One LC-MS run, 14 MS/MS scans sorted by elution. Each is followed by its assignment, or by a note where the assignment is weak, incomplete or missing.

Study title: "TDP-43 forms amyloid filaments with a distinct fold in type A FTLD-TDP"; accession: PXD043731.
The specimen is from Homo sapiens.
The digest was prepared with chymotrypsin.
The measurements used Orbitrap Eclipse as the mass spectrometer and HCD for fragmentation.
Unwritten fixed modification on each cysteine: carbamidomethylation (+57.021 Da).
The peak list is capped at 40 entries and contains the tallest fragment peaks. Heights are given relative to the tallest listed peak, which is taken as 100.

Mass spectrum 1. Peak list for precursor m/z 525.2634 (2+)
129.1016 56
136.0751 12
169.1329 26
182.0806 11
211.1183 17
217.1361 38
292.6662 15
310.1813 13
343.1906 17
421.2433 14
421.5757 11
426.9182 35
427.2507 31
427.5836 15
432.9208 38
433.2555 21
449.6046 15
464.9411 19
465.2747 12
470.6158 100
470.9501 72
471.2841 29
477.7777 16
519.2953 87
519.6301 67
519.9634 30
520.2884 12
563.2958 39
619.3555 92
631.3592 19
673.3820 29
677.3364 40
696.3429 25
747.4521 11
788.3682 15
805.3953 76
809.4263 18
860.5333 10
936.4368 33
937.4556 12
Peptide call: IMQNPRQY [99%]
Protein: Small ribosomal subunit protein uS13 (RPS18, P62269); Measured neutral mass: 1048.512 Da; Stretches of unproven order: P5-Q7
Marked peaks: 805.3953 [y(6)], 677.3364 [y(5)], 563.2958 [y(4)], 217.1361 [a(2)], 936.4368 [y(7)], 788.3682 [y(6)-17], 136.0751 [imm. Y], 182.0806 [y(1)]

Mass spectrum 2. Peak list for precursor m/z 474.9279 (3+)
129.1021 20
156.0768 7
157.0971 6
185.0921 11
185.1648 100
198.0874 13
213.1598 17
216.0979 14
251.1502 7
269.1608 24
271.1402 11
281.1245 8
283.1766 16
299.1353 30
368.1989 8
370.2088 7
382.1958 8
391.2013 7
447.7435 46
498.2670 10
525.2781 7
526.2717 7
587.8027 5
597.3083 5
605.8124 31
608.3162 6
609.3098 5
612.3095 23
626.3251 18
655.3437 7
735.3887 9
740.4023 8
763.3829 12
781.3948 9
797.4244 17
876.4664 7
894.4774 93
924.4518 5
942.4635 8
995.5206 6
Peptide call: LVGGTTPGKGGQTHL [99%]
Protein: Succinate--CoA ligase [ADP/GDP-forming] subunit alpha, mitochondrial (SUCLG1, P53597); Measured neutral mass: 1421.762 Da; Stretches of unproven order: G3-T5, H14-L15
Marked peaks: 185.1648 [a(2)], 894.4774 [y(9)], 447.7435 [y(9)^2+], 605.8124 [y(13)^2+], 269.1608 [y(2)], 612.3095 [y(6)], 129.1021 [internal VG-28], 797.4244 [y(8)], 213.1598 [b(2)], 283.1766 [internal PGK], 216.0979 [internal GGT], 198.0874 [internal GGT-18], 498.2670 [y(4)], 740.4023 [y(7)], 251.1502 [y(2)-18], 370.2088 [y(3)], 655.3437 [y(14)^2+], 876.4664 [y(9)-18], 525.2781 [internal PGKGGQ], 157.0971 [internal VG], 995.5206 [y(10)]

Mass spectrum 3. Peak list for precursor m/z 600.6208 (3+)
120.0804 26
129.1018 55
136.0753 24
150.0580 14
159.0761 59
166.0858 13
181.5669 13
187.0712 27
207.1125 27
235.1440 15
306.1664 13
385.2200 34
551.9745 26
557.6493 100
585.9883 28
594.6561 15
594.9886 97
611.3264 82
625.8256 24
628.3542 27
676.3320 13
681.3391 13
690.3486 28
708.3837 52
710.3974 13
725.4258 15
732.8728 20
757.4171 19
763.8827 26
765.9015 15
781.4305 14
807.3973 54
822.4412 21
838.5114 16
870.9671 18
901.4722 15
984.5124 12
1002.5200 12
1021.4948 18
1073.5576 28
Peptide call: DASFETKESRKEELM [90%]
Protein: Destrin (DSTN, P60981); Measured neutral mass: 1798.841 Da; Stretches of unproven order: D1-A2, T6-K7, E8-L14
Marked peaks: 159.0761 [a(2)], 807.3973 [y(13)^2+], 690.3486 [y(11)^2+], 187.0712 [b(2)], 120.0804 [imm. F], 763.8827 [y(12)^2+], 625.8256 [y(10)^2+], 1021.4948 [y(8)], 150.0580 [y(1)], 681.3391 [y(11)-18^2+]

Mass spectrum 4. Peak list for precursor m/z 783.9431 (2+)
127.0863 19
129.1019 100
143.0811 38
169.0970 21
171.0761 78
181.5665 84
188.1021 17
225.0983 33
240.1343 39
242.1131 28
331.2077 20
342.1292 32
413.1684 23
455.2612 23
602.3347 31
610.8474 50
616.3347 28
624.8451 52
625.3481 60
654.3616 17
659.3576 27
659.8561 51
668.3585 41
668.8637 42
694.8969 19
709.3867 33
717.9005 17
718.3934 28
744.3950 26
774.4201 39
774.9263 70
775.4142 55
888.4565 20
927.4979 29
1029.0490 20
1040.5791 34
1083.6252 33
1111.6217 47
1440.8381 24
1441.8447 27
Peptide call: QRLGNKTEIAHSVL isolated at M+1 [90%]
Protein: Peroxisomal 2,4-dienoyl-CoA reductase [(3E)-enoyl-CoA-producing] (DECR2, Q9NUI1); Measured neutral mass: 1565.872 Da (M+1 peak); Stretches of unproven order: Q1-E8
Marked peaks: 774.9263 [precursor-17^2+], 625.3481 [b(11)^2+ 13C], 624.8451 [b(11)^2+], 659.8561 [b(12)-17^2+], 1111.6217 [b(10)], 668.8637 [b(12)^2+ 13C], 668.3585 [b(12)^2+], 1040.5791 [b(9)], 1083.6252 [a(10)], 709.3867 [b(13)-17^2+], 927.4979 [b(8)], 616.3347 [b(11)-17^2+], 659.3576 [b(12)-18^2+], 455.2612 [y(4)], 717.9005 [b(13)^2+]

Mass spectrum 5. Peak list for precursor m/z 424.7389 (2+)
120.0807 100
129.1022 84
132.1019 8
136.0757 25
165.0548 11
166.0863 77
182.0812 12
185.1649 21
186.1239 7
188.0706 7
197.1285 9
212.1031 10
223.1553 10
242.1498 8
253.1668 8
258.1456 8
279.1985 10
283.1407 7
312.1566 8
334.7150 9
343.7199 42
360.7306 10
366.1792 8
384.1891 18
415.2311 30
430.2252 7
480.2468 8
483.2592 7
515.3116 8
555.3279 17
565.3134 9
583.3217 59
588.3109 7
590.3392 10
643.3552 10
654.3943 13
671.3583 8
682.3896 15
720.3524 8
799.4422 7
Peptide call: KATGGPAVF isolated at M+1 [80%]
Measured neutral mass: 847.463 Da (M+1 peak)
Marked peaks: 120.0807 [imm. F], 166.0863 [y(1)], 583.3217 [b(7)], 415.2311 [b(5)], 555.3279 [a(7)], 682.3896 [b(8)], 654.3943 [a(8)], 212.1031 [internal GGP], 565.3134 [b(7)-18], 283.1407 [internal GGPA]

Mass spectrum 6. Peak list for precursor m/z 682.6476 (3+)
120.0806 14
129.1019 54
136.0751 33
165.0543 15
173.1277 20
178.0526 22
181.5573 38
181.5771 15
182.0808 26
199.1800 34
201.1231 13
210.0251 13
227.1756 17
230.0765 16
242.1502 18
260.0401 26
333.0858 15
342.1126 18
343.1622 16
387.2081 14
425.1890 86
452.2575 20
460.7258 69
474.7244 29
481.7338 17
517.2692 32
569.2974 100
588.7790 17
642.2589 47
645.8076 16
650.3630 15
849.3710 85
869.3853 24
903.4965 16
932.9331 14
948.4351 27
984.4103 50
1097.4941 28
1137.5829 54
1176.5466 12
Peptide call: MRKTCGDVLDNLKGDCY isolated at M+1 [99%]
Protein: Spermine synthase (SMS, P52788); Measured neutral mass: 2044.921 Da (M+1 peak); Stretches of unproven order: M1-D7, K13-D15
Marked peaks: 425.1890 [b(7)^2+], 849.3710 [b(7)], 984.4103 [y(8)], 642.2589 [y(5)], 136.0751 [imm. Y], 474.7244 [b(8)^2+], 1097.4941 [y(9)], 948.4351 [b(8)], 182.0808 [y(1)], 869.3853 [y(7)], 342.1126 [y(2)], 588.7790 [b(10)^2+], 343.1622 [internal LDN], 645.8076 [b(11)^2+], 230.0765 [internal DN], 333.0858 [internal CGD], 1176.5466 [b(10)]

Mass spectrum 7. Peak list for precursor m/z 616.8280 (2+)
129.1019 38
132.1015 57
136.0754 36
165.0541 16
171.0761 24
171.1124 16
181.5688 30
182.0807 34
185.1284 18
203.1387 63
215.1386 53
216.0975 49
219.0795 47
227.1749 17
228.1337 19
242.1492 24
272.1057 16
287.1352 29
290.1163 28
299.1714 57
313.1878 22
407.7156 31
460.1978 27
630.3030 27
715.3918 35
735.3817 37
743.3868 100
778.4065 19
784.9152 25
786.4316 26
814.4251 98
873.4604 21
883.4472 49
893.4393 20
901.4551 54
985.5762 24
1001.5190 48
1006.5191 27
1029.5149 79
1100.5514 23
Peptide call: DMGRIGIASQAL isolated at M+1 [99%]
Protein: Short-chain specific acyl-CoA dehydrogenase, mitochondrial (ACADS, P16219); Measured neutral mass: 1231.641 Da (M+1 peak); Stretches of unproven order: D1-M2, G3-R4, I5-G6
Marked peaks: 743.3868 [b(7)], 814.4251 [b(8)], 1029.5149 [b(10)], 203.1387 [y(2)], 132.1015 [y(1)], 901.4551 [b(9)], 883.4472 [b(9)-18], 216.0975 [internal SQ], 1001.5190 [a(10)], 219.0795 [a(2)], 715.3918 [a(7)], 407.7156 [b(8)^2+], 287.1352 [internal ASQ], 630.3030 [b(6)], 460.1978 [b(4)], 786.4316 [a(8)], 985.5762 [y(10)], 242.1492 [internal GIA], 1100.5514 [b(11)], 313.1878 [y(3)-18], 873.4604 [a(9)], 185.1284 [y(2)-18], 171.1124 [internal IG]

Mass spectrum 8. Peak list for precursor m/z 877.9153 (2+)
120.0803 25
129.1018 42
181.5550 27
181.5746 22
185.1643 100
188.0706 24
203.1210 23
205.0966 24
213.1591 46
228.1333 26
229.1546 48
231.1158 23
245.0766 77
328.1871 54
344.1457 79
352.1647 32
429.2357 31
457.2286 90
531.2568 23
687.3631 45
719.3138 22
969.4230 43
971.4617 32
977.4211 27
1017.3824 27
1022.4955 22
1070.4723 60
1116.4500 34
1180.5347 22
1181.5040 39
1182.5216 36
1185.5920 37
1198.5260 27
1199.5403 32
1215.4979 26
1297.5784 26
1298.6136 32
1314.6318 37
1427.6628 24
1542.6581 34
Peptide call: LVDEVQTGGGCTGKFW isolated at M+1 [99%]
Protein: 4-aminobutyrate aminotransferase, mitochondrial (ABAT, P80404); Measured neutral mass: 1753.816 Da (M+1 peak); Stretches of unproven order: L1-V2, G8-K14
Marked peaks: 185.1643 [a(2)], 457.2286 [b(4)], 344.1457 [internal VDE], 245.0766 [internal DE], 1070.4723 [y(10)], 328.1871 [b(3)], 213.1591 [b(2)], 969.4230 [y(9)], 1181.5040 [y(11)-17], 352.1647 [y(2)], 1199.5403 [b(12)-18], 429.2357 [a(4)], 1198.5260 [y(11)], 228.1333 [internal VQ], 120.0803 [imm. F], 205.0966 [y(1)]

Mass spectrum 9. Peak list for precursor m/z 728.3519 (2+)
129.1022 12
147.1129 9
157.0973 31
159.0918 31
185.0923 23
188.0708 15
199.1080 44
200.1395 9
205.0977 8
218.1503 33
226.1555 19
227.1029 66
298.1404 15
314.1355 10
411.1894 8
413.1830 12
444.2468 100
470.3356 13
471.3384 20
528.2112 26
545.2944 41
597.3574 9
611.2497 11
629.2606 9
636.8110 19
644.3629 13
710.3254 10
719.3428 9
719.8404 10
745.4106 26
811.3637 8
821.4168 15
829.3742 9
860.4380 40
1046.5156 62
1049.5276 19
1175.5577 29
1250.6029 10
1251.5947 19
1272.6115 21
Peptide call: SFIRSTELDSNW isolated at M+1 [80%]
Measured neutral mass: 1454.689 Da (M+1 peak)
Marked peaks: 159.0918 [imm. W], 1049.5276 [b(9)], 821.4168 [b(7)], 719.8404 [precursor-17^2+ 13C], 1250.6029 [b(11)], 719.3428 [precursor-17^2+], 205.0977 [y(1)]

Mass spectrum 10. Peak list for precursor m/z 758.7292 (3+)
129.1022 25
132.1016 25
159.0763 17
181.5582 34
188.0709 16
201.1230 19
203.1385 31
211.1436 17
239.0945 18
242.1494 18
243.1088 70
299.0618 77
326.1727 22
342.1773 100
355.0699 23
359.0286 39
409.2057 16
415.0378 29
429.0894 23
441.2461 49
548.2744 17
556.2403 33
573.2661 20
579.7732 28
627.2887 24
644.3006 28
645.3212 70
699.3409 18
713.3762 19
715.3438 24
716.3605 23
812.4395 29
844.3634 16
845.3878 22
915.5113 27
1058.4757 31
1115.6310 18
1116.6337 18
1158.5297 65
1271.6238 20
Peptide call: QASSQAAAEVDVTVAKPDLTSAL isolated at M+2 [90%]
Protein: Alpha-internexin (INA, Q16352); Measured neutral mass: 2273.166 Da (M+2 peak); Stretches of unproven order: Q1-A6, V10-D11, T13-V14, A15-S21
Marked peaks: 342.1773 [internal QAAA], 556.2403 [b(6)-17], 1058.4757 [b(11)], 203.1385 [y(2)], 644.3006 [b(7)], 915.5113 [y(9)], 132.1016 [y(1)], 715.3438 [b(8)], 326.1727 [internal PDL], 573.2661 [b(6)], 1116.6337 [y(11) 13C], 1115.6310 [y(11)], 844.3634 [b(9)]

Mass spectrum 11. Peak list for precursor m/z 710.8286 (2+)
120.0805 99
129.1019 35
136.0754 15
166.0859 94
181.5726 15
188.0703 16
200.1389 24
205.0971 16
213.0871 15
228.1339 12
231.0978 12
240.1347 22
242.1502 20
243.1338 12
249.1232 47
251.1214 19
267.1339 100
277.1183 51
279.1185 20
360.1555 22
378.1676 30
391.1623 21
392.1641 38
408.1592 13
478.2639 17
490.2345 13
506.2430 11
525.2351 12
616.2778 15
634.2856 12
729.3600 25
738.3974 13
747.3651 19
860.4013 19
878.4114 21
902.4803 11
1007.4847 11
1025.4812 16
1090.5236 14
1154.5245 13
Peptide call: EKM[Oxidation]TQIMFETF [99%]
Measured neutral mass: 1419.643 Da; Stretches of unproven order: E1-Q5
Marked peaks: 267.1339 [y(2)], 120.0805 [imm. F], 166.0859 [y(1)], 277.1183 [internal FE], 249.1232 [y(2)-18], 378.1676 [y(3)-18], 729.3600 [b(6)-18], 240.1347 [b(2)-18], 878.4114 [b(7)], 242.1502 [internal QI], 279.1185 [internal MF], 860.4013 [b(7)-18], 747.3651 [b(6)], 251.1214 [internal MF-28], 1025.4812 [b(8)], 213.0871 [internal ET-18], 616.2778 [b(5)-18], 1090.5236 [b(9)-64], 408.1592 [internal MFE], 490.2345 [internal M[Oxidation]TQI], 1154.5245 [b(9)], 231.0978 [internal ET], 525.2351 [y(4)-18], 634.2856 [b(5)]

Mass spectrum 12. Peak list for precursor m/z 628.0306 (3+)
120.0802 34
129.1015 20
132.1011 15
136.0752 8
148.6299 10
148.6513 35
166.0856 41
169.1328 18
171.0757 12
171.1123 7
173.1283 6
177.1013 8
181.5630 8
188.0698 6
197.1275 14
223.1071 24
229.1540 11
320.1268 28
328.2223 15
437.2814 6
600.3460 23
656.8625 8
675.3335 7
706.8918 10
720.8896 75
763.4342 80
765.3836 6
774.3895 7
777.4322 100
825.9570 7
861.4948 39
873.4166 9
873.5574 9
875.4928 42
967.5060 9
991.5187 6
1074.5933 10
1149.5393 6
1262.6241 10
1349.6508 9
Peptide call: IRQVCTDVIRAQLPVL isolated at M+1 [90%]
Protein: Collagen alpha-1(XXI) chain (COL21A1, Q96P44); Measured neutral mass: 1881.070 Da (M+1 peak); Stretches of unproven order: I1-D7, V8-A11
Marked peaks: 777.4322 [b(13)^2+], 720.8896 [b(12)^2+], 875.4928 [b(15)^2+], 328.2223 [y(3)], 132.1011 [y(1)], 873.4166 [b(7)], 656.8625 [b(11)^2+], 825.9570 [b(14)^2+]

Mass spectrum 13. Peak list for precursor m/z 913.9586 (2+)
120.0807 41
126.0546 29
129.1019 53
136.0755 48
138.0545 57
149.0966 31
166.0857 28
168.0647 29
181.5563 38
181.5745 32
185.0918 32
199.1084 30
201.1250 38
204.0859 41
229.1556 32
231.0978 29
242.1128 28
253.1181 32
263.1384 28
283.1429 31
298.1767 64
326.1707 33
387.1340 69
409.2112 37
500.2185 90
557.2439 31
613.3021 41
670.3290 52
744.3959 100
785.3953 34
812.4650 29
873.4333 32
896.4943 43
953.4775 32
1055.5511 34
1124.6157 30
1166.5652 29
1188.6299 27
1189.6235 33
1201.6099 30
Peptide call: SPLVATSESVTEITASSF isolated at M+1 [90%]
Protein: Fibronectin (FN1, P02751); Measured neutral mass: 1825.903 Da (M+1 peak); Stretches of unproven order: S1-P2, V4-E8, S9-E12, I13-S16
Marked peaks: 298.1767 [b(3)], 120.0807 [imm. F], 785.3953 [b(8)], 953.4775 [b(10)-18], 253.1181 [y(2)], 185.0918 [b(2)], 1201.6099 [b(12)], 166.0857 [y(1)]

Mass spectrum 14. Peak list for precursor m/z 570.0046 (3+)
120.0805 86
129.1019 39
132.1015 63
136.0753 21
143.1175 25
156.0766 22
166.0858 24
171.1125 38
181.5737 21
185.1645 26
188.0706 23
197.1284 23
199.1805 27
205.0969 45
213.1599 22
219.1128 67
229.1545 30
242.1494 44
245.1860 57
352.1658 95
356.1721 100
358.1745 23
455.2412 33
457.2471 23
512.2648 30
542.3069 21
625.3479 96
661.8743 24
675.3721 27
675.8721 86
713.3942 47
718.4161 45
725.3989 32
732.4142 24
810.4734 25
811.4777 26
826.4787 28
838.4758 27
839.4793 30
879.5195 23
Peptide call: AFHVGLPAKSGVAGGILL isolated at M+1 [90%]
Protein: Glutaminase kidney isoform, mitochondrial (GLS, O94925); Measured neutral mass: 1706.992 Da (M+1 peak); Stretches of unproven order: A1-F2, P7-G15
Marked peaks: 356.1721 [b(3)], 625.3479 [b(6)], 120.0805 [imm. F], 675.8721 [b(15)^2+ 13C], 219.1128 [b(2)], 132.1015 [y(1)], 245.1860 [y(2)], 455.2412 [b(4)], 512.2648 [b(5)], 675.3721 [b(15)^2+]